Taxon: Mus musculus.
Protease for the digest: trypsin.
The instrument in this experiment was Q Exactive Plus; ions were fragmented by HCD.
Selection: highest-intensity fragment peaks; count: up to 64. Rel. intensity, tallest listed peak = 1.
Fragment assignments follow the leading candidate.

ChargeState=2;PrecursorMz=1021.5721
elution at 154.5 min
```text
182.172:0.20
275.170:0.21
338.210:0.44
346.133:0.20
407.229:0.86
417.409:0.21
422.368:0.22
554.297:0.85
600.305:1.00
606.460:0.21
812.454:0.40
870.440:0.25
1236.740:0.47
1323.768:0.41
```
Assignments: 275.17 is y3, 338.21 is b3, 407.23 is b4-H2O, 554.30 is b5-H2O, 600.31 is y7, 812.45 is y9, 1236.74 is y13, 1323.77 is y14
Best hit: (-17.03)-QIISFFSPLTILVGPNGAGK
Est. probability: 90%
Not ruled out: -
Mods: cyclisation to pyroglutamate on the N-terminus
Elemental formula: C97H152N22O26
Mass error: +2.4 ppm
Intensity explained: 78%
Bonds covered: 6 of 19
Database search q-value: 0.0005
Protein: DNA repair protein RAD50 (Rad50, P70388)
Location: 23-42
Residues the ladder does not order: Q1-I3, S4-F6, P8-I11, L12-V13, G14-G17, A18-K20